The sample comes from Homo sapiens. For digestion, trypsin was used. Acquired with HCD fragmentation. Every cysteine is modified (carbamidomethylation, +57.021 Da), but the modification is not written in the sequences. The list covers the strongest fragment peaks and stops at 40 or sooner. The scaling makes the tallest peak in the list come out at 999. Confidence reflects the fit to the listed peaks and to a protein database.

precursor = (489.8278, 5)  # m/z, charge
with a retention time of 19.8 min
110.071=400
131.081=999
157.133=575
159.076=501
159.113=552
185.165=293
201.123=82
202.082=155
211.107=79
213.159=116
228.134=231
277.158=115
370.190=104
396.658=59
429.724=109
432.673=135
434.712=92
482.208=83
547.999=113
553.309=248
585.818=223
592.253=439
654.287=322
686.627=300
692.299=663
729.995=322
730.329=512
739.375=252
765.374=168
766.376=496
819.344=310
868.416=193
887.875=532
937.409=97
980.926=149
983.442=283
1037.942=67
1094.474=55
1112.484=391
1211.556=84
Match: VSALNSVHCEHVEDEGESRYK
Assignment confidence: 0.99
Modifications: only the fixed ones | Matched intensity: 74% | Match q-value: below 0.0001 | Protein: Acetyl-CoA carboxylase 1 (ACACA, Q13085) | Position in protein: 1761-1781 | Precursor neutral mass: 2444.103 Da
Interpreted peaks:
110.071=400 immonium H
131.081=999 int. SA-28
157.133=575 ?
159.076=501 int. SA
159.113=552 a2
185.165=293 ?
201.123=82 ?
202.082=155 int. NS
211.107=79 ?
213.159=116 ?
228.134=231 int. LN
277.158=115 y4^2+
370.190=104 y6^2+
396.658=59 ?
429.724=109 ?
432.673=135 ?
434.712=92 y7^2+
482.208=83 ?
547.999=113 ?
553.309=248 y4
585.818=223 ?
592.253=439 y14^3+
654.287=322 y16^3+
686.627=300 ?
692.299=663 y17^3+
729.995=322 y18^3+
730.329=512 y12-18^2+
739.375=252 y6
765.374=168 ?
766.376=496 ?
819.344=310 y13^2+
868.416=193 y7
887.875=532 y14^2+
937.409=97 y15^2+
980.926=149 y16^2+
983.442=283 y8
1037.942=67 y17^2+
1094.474=55 ?
1112.484=391 y9
1211.556=84 y10